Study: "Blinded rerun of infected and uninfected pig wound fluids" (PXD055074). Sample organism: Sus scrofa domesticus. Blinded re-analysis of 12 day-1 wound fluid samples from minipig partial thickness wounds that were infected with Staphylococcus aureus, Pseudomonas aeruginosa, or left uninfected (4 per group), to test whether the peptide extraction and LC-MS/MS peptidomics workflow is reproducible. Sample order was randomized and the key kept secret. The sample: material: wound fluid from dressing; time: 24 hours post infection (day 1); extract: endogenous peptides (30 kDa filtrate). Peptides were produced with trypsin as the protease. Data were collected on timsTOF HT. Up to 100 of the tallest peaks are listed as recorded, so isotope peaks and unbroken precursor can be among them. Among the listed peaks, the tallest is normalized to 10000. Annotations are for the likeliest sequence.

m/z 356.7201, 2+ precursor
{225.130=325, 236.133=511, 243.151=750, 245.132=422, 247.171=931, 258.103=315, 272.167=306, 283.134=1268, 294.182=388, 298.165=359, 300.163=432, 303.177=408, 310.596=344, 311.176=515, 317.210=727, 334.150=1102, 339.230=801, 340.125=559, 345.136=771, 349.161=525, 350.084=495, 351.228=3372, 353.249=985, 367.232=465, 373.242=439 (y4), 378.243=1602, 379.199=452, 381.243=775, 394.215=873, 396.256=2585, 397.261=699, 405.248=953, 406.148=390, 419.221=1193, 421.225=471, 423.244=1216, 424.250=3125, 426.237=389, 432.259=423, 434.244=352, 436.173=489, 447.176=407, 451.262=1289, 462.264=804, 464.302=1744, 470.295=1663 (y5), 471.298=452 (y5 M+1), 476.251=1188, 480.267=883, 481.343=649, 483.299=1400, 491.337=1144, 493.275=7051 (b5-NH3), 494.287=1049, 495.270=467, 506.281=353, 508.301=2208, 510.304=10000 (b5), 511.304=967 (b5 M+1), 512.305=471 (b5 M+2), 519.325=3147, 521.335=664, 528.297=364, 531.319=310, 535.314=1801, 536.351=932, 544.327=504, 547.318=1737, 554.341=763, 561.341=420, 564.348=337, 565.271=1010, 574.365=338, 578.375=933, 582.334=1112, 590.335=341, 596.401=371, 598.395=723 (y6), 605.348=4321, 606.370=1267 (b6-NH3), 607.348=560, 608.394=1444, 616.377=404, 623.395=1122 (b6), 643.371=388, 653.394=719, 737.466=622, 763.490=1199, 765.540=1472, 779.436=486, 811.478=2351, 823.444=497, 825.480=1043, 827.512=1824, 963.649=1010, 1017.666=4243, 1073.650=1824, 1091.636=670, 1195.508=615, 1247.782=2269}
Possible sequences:
  NKPLGLA 98%
Molecular formula: C32H57N9O9
Precursor error: -3.2 ppm
Bond coverage: 5 of 6
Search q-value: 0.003
Neutral mass: 711.426 Da
Peptide ends: one end was not made by the enzyme
Stretches of unproven order: L4-G5